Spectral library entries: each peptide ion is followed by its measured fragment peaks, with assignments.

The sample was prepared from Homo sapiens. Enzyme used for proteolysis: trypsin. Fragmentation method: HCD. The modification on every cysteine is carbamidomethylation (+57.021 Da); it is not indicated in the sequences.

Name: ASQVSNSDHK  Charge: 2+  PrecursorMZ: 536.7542
84.045 (I=188) imm(Q-NH3)
84.082 (I=270) imm(K-NH3)
91.058 (I=48)
101.072 (I=1000) imm(Q)
101.079 (I=49)
105.066 (I=62)
110.072 (I=189) imm(H)
112.051 (I=113)
112.088 (I=67)
113.071 (I=50)
129.103 (I=263) y1-H2O
130.087 (I=87) y1-NH3
131.082 (I=190) a2
136.063 (I=107)
141.066 (I=101) b2-H2O
147.113 (I=306) y1
152.057 (I=198)
158.094 (I=61)
159.077 (I=141) b2
167.056 (I=209)
175.120 (I=216)
200.139 (I=57)
214.523 (I=77)
216.099 (I=193)
226.083 (I=53)
232.143 (I=55)
239.096 (I=68)
240.097 (I=53)
259.095 (I=91)
266.162 (I=105) y2-H2O
269.125 (I=224) b3-H2O
278.155 (I=164)
281.052 (I=65)
284.172 (I=281) y2
287.136 (I=200) b3
299.063 (I=706)
328.093 (I=56)
344.980 (I=99)
356.088 (I=87)
359.029 (I=112)
375.235 (I=50)
386.206 (I=53) b4
415.038 (I=159)
427.885 (I=59)
430.863 (I=55)
439.711 (I=54)
445.891 (I=52)
448.715 (I=140) y8-H2O++
449.204 (I=176) y8-NH3++
453.232 (I=57)
470.226 (I=50)
472.222 (I=57)
474.710 (I=80)
486.237 (I=99) y4
518.229 (I=201)
519.211 (I=79)
559.210 (I=59)
600.270 (I=53) y5
640.274 (I=51)
669.299 (I=65) y6-H2O
670.285 (I=63) y6-NH3
687.306 (I=556) y6
768.367 (I=58) y7-H2O
786.375 (I=295) y7
Certainty: secure, 99%

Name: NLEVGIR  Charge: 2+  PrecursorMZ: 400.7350
56.050 (I=32)
60.045 (I=36)
70.030 (I=26)
70.066 (I=281)
72.082 (I=227) imm(V)
74.061 (I=53)
84.045 (I=116) imm(E-H2O)
84.082 (I=172)
86.097 (I=1000) imm(L/I)
87.056 (I=87) a1
88.040 (I=297)
89.060 (I=36)
101.072 (I=38)
102.056 (I=153) imm(E)
110.072 (I=127)
112.087 (I=37) imm(R-NH3)
115.087 (I=24)
120.081 (I=170)
127.087 (I=27)
129.103 (I=160)
130.087 (I=85)
133.086 (I=53)
136.076 (I=100)
141.102 (I=58)
143.119 (I=56) internal GI-CO
147.113 (I=112)
155.118 (I=105)
156.077 (I=28)
157.134 (I=40)
158.093 (I=52) y1-NH3
171.113 (I=25) internal GI
173.129 (I=100)
175.120 (I=336) y1
183.113 (I=225)
197.129 (I=28)
199.181 (I=38)
200.140 (I=833) a2
201.124 (I=102) internal EV-CO
211.109 (I=71) b2-NH3
213.209 (I=34)
215.140 (I=56) internal LE-CO
222.656 (I=39)
228.135 (I=192) b2
229.118 (I=30) internal EV
243.134 (I=47) internal LE
244.166 (I=30)
271.178 (I=33) y2-NH3
283.144 (I=26)
288.204 (I=31) y2
298.142 (I=47)
323.125 (I=31)
328.198 (I=42) y3-NH3
340.152 (I=32) b3-NH3
345.225 (I=251) y3
348.706 (I=98)
357.177 (I=79) b3
383.709 (I=97)
427.267 (I=27) y4-NH3
444.294 (I=387) y4
490.262 (I=30)
555.326 (I=122) y5-H2O
556.317 (I=39)
573.337 (I=505) y5
696.405 (I=87)
Certainty: secure, 99%

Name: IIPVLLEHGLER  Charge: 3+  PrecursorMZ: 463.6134
102.056 (I=71) imm(E)
104.054 (I=228)
110.072 (I=214) imm(H)
112.088 (I=57) imm(R-NH3)
116.017 (I=36)
120.081 (I=701)
129.103 (I=185)
130.087 (I=56)
136.076 (I=96)
143.118 (I=51)
147.113 (I=107)
158.093 (I=45) y1-NH3
169.134 (I=883) internal PV-CO
172.116 (I=69)
175.119 (I=352) y1
177.103 (I=86)
183.150 (I=44)
185.165 (I=89) internal VL-CO
191.119 (I=174)
197.129 (I=655) internal PV
199.181 (I=1000) a2
201.124 (I=38)
207.113 (I=283)
213.161 (I=81) internal VL
217.137 (I=119)
219.114 (I=41)
227.176 (I=255) b2
235.108 (I=42)
260.197 (I=49)
288.203 (I=68)
294.182 (I=61)
302.136 (I=46)
303.215 (I=41)
306.168 (I=198) y5++
310.213 (I=293) internal IPV
361.027 (I=44)
361.684 (I=92) y6-H2O++
370.689 (I=53) y6++
388.225 (I=255) y10+++
394.794 (I=54)
396.810 (I=51)
417.248 (I=42) y3
422.790 (I=162)
427.231 (I=200) y7++
440.801 (I=840)
458.811 (I=236)
474.268 (I=287) y4
481.752 (I=75)
483.773 (I=469) y8++
499.760 (I=56)
513.315 (I=144)
516.209 (I=46)
533.309 (I=177) y9++
552.339 (I=43) internal PVLLE
581.833 (I=196) y10++
611.328 (I=388) y5
624.346 (I=39)
692.398 (I=127)
708.396 (I=112)
722.356 (I=48) y6-H2O
740.370 (I=395) y6
853.456 (I=364) y7
966.541 (I=393) y8
1065.599 (I=64) y9
Certainty: secure, 99%

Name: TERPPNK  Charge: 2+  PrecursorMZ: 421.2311
70.066 (I=1000) imm(P)
72.082 (I=84)
74.061 (I=428) a1
84.045 (I=231) imm(E-H2O)
84.082 (I=634) imm(K-NH3)
86.097 (I=375)
88.040 (I=64)
101.072 (I=81)
101.108 (I=63) imm(K)
102.055 (I=99) imm(E)
110.072 (I=107)
112.051 (I=48)
112.088 (I=118) imm(R-NH3)
120.081 (I=207)
127.051 (I=292)
128.071 (I=58)
129.067 (I=46)
129.103 (I=788) y1-H2O
130.087 (I=353) y1-NH3
136.076 (I=141)
145.062 (I=119)
146.061 (I=47)
147.113 (I=763) y1
157.134 (I=55)
161.093 (I=45)
171.077 (I=78)
173.056 (I=160)
175.120 (I=241)
180.103 (I=91)
185.092 (I=110)
189.087 (I=79)
203.103 (I=141) a2
205.098 (I=43)
216.135 (I=76)
218.150 (I=69)
224.104 (I=369)
231.099 (I=47) b2
275.172 (I=53)
276.134 (I=42)
294.181 (I=121)
297.120 (I=90)
307.105 (I=108)
307.647 (I=46)
310.177 (I=356)
311.137 (I=65)
325.116 (I=258)
327.872 (I=63)
335.101 (I=50)
343.125 (I=55)
351.204 (I=43)
353.111 (I=159)
357.225 (I=96)
370.699 (I=50) y6++
387.201 (I=104) b3
412.223 (I=46) p-H2O++
412.718 (I=58) p-NH3++
455.263 (I=53) y4
482.225 (I=103)
529.220 (I=57)
569.255 (I=113)
611.361 (I=57) y5
670.305 (I=65)
695.345 (I=59) b6
696.344 (I=60)
Certainty: probable, 95%

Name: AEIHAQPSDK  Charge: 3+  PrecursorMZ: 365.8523
84.045 (I=115) imm(E-H2O)
84.082 (I=269) imm(K-NH3)
86.097 (I=783) imm(L/I)
88.040 (I=51) imm(D)
101.108 (I=33) imm(K)
102.056 (I=128) imm(E)
110.072 (I=100) imm(H)
120.081 (I=140)
129.066 (I=47)
129.103 (I=399) y1-H2O
130.087 (I=366) y1-NH3
136.062 (I=278)
141.066 (I=39)
143.118 (I=565)
147.113 (I=1000) y1
155.082 (I=372)
159.077 (I=78)
166.062 (I=30)
169.061 (I=84)
171.114 (I=59)
173.093 (I=185) a2
175.120 (I=158)
183.077 (I=234) b2-H2O
186.088 (I=87)
187.072 (I=77)
191.119 (I=114)
197.129 (I=43)
200.140 (I=84)
201.087 (I=78) b2
203.103 (I=95)
212.103 (I=38)
215.140 (I=40)
218.151 (I=226)
219.114 (I=73)
231.098 (I=101)
235.109 (I=179)
240.134 (I=40)
250.094 (I=41)
251.151 (I=46)
254.150 (I=34)
258.146 (I=149)
265.155 (I=32)
272.160 (I=38)
276.156 (I=135)
290.147 (I=49)
323.090 (I=181)
323.170 (I=40)
325.188 (I=249)
359.198 (I=44)
377.204 (I=747)
391.694 (I=107) y7++
403.231 (I=74)
404.218 (I=102)
446.225 (I=78) y4
463.947 (I=70)
468.212 (I=72)
472.279 (I=41)
474.270 (I=65)
490.287 (I=32)
505.275 (I=72)
532.274 (I=115)
545.307 (I=163)
547.310 (I=204)
645.318 (I=36) y6
Certainty: secure, 99%

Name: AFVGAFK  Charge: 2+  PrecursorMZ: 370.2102
56.050 (I=26)
60.057 (I=42)
69.071 (I=97)
70.066 (I=292)
72.082 (I=150) imm(V)
73.048 (I=36)
74.061 (I=30)
84.045 (I=49)
84.082 (I=125) imm(K-NH3)
86.097 (I=1000)
87.056 (I=19)
88.040 (I=23)
91.059 (I=66)
101.072 (I=24)
102.056 (I=41)
110.072 (I=151)
112.087 (I=27)
115.087 (I=34)
116.071 (I=58)
120.081 (I=566) imm(F)
129.103 (I=131) y1-H2O
130.087 (I=53) y1-NH3
130.098 (I=20)
136.076 (I=209)
141.102 (I=58)
147.113 (I=117) y1
157.097 (I=28)
157.134 (I=143)
158.093 (I=35)
159.092 (I=25)
173.129 (I=20)
175.120 (I=276)
182.045 (I=20)
183.112 (I=28)
185.130 (I=38)
191.118 (I=370) a2
193.139 (I=26)
197.130 (I=21)
199.072 (I=32)
201.124 (I=46)
215.139 (I=28)
219.113 (I=119) b2
219.149 (I=30)
228.135 (I=79) internal VGA
272.176 (I=18)
275.126 (I=28)
276.172 (I=23) y2-H2O
285.011 (I=89)
288.204 (I=31)
294.146 (I=18)
294.183 (I=82) y2
324.146 (I=18)
337.691 (I=32)
338.188 (I=23)
346.821 (I=25)
347.208 (I=38) y3-H2O
351.828 (I=20)
355.071 (I=88)
365.221 (I=23) y3
422.241 (I=126) y4
496.253 (I=21)
521.310 (I=156) y5
537.314 (I=24)
674.374 (I=19)
Certainty: secure, 99%